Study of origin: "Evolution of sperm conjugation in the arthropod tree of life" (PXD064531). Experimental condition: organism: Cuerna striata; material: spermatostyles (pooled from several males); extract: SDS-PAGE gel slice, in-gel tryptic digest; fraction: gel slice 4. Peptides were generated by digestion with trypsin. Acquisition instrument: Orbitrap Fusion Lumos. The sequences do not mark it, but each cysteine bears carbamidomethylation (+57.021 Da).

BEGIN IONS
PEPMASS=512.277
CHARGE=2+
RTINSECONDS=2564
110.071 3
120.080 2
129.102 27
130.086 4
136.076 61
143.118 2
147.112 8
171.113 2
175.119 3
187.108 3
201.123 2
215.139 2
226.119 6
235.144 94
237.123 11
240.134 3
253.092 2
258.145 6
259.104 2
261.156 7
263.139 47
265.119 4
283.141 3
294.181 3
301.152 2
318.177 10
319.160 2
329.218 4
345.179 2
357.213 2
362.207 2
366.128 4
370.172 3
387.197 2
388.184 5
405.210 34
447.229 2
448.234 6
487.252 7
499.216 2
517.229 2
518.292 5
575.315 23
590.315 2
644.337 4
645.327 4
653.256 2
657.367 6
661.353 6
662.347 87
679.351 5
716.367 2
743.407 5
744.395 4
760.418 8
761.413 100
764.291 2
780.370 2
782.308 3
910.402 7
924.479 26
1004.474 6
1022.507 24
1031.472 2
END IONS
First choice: VYVSGISGNK
Match probability: 99%
Chemical formula: C45H74N12O15 | Matched intensity: 79% | Observed mass: 1022.539 Da | Residues the ladder does not order: none
Annotation: y1 = 147.11, y2 = 261.16, y3 = 318.18, y4 = 405.21, y5 = 518.29, y6 = 575.32, y7 = 662.35, y8 = 761.41, y9 = 924.48, b2 = 263.14, b3 = 362.21, y1-H2O = 129.10, y1-NH3 = 130.09, y3-NH3 = 301.15, y4-H2O = 387.20, y4-NH3 = 388.18, y7-H2O = 644.34, y8-H2O = 743.41, y8-NH3 = 744.40, a2 = 235.14, int GI-CO = 143.12, int GI = 171.11, int VS = 187.11, int IS = 201.12, int SGI-H2O = 240.13, int SGI = 258.15, int SGN = 259.10, int SGIS = 345.18, int VSGI = 357.21, imm. Y = 136.08